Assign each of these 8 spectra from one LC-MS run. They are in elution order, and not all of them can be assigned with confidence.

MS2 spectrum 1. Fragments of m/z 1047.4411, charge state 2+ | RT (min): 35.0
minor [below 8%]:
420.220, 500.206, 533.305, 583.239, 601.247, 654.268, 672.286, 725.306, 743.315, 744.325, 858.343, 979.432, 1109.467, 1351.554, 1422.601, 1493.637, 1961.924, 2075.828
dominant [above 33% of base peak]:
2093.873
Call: SPDEATAADQESEDDLSASR (confidence 90%)
Calculated mass: 2092.8669 Da
Intensity explained: 94%
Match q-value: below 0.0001
From protein: FERM, ARHGEF and pleckstrin domain-containing protein 1 (FARP1, Q9Y4F1)
Peak labels: y4 (420.220), y5 (533.305), y9 (979.432), y12 (1351.554), y13 (1422.601), y14 (1493.637), b5 (500.206), b6 (601.247), b7 (672.286), b8 (743.315), b9 (858.343), b6-H2O (583.239), b7-H2O (654.268), b8-H2O (725.306), precursor (2093.873)

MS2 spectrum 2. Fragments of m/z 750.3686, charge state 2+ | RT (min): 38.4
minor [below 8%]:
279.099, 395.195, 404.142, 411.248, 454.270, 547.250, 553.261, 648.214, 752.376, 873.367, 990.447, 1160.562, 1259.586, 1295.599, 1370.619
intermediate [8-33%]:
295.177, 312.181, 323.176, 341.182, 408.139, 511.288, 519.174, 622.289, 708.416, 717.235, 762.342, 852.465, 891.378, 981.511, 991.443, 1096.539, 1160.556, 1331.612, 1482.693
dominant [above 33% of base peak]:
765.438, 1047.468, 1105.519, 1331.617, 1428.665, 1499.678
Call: APPEPADSLTEAC(+71.04)K (confidence 90%)
Calculated mass: 1498.6974 Da
Intensity explained: 28%
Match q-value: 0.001
From protein: Huntingtin-interacting protein 1 (HIP1, O00291)
Peak labels: y5 (622.289), y10 (1105.519), y10(2+) (553.261), y12 (1331.617), y13 (1428.665), b4 (395.195), y9-H2O (990.447), y9-NH3 (991.443)

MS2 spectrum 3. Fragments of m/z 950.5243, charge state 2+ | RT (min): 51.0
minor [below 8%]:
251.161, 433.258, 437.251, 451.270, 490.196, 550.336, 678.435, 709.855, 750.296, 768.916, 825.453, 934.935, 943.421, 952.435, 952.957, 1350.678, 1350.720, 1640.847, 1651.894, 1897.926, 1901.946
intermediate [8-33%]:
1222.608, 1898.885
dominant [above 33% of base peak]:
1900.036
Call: LHSLVKPSVDYVC(+71.04)QLK (confidence 90%)
Calculated mass: 1899.0288 Da
Intensity explained: 74%
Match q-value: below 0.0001
From protein: Glutathione S-transferase LANCL1 (LANCL1, O43813)
Peak labels: y10 (1222.608), y11 (1350.720), y14(2+) (825.453), b4 (451.270), b5 (550.336), b6 (678.435), b14 (1640.847), b4-H2O (433.258), precursor (1900.036)

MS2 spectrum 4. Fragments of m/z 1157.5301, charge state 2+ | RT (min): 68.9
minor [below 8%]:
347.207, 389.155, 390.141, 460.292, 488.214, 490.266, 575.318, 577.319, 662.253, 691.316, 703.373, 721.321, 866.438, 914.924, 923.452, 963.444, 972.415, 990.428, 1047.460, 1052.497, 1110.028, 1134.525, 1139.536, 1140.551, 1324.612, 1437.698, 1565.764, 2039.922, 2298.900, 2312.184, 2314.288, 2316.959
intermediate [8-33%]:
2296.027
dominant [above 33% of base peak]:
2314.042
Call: SWDVC(+71.04)SQLGQSEGYQDLATR (confidence 99%)
Calculated mass: 2313.0332 Da
Intensity explained: 76%
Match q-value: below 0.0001
From protein: NBAS subunit of NRZ tethering complex (NBAS, A2RRP1)
Peak labels: y3 (347.207), y4 (460.292), y5 (575.318), y6 (703.373), y7 (866.438), y8 (923.452), y9 (1052.497), y10 (1139.536), y12 (1324.612), y13 (1437.698), y14 (1565.764), y17(2+) (963.444), b4 (488.214), b5 (662.253), b8 (990.428), b9 (1047.460), b8-H2O (972.415), precursor (2314.042)

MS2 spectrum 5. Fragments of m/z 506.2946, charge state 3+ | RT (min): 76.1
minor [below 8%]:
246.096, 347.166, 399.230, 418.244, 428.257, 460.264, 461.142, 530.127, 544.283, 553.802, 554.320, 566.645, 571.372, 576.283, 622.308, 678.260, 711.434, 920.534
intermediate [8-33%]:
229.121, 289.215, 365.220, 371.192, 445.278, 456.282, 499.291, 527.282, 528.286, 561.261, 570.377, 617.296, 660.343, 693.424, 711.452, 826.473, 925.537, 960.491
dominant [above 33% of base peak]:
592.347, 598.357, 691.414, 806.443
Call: VKAEGLLDVFQAVK (confidence 90%)
Calculated mass: 1515.8661 Da
Intensity explained: 60%
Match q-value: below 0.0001
From protein: Receptor-type tyrosine-protein phosphatase epsilon (PTPRE, P23469)
Peak labels: y4 (445.278), y5 (592.347), y6 (691.414), y7 (806.443), y8(2+) (460.264), b6 (598.357), b8 (826.473), b9 (925.537), b7-H2O (693.424), AEGL internal (371.192)

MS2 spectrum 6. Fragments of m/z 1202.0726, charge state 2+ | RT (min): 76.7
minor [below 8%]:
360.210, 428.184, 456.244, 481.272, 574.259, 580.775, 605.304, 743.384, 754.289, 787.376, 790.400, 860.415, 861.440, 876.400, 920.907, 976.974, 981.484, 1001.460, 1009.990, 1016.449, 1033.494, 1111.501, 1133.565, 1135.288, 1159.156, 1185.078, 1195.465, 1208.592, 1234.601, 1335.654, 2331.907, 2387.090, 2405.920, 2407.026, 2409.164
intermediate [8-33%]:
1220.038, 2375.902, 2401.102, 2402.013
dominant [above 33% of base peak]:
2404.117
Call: TQSEQVYSFVTPTFDQVSPSR (confidence 60%) / YLALESM(+15.99)C(+71.04)TLASSEFSHEAVK (confidence 15%)
Peak labels for the leading candidate: y10 (1133.565), y11 (1234.601), b4-H2O (428.184)

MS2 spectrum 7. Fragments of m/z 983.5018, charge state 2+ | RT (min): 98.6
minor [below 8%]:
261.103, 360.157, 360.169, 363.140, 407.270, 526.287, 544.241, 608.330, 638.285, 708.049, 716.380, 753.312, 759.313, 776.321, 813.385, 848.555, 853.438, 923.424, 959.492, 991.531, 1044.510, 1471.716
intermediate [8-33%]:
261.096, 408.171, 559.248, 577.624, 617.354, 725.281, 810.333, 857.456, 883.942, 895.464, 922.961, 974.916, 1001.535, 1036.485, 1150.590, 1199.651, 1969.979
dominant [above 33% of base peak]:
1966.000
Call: TGSDLMVLLLLGDESM(+15.99)QK (confidence 90%)
Calculated mass: 1964.9799 Da
Intensity explained: 31%
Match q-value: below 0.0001
From protein: Rap1 GTPase-GDP dissociation stimulator 1 (RAP1GDS1, P52306)
Peak labels: y5 (638.285), y6 (753.312), y7 (810.333), y8 (923.424), y16-H2O(2+) (895.464), precursor (1966.000)

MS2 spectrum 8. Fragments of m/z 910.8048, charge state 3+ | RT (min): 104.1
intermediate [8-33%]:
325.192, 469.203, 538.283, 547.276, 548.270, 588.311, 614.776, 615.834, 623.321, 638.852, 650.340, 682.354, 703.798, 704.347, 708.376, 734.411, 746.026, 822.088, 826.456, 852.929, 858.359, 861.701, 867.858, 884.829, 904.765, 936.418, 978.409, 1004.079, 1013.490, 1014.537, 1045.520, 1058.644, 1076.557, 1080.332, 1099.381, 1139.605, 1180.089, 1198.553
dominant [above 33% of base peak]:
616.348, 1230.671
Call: NNIDVFYFSC(+71.04)LIPLNVLFVEDGK (confidence 60%)
Peak labels: y5 (547.276), y11 (1230.671), y11(2+) (615.834), y17(2+) (1014.537), b8 (1013.490)

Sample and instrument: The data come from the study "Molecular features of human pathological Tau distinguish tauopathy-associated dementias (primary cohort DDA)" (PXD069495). organism=Homo sapiens. Sample details: material: cerebral cortex; clinical group: Alzheimer disease; extract: sarkosyl-insoluble fraction. Cleaved with trypsin. Mass spectrometer used: timsTOF Pro.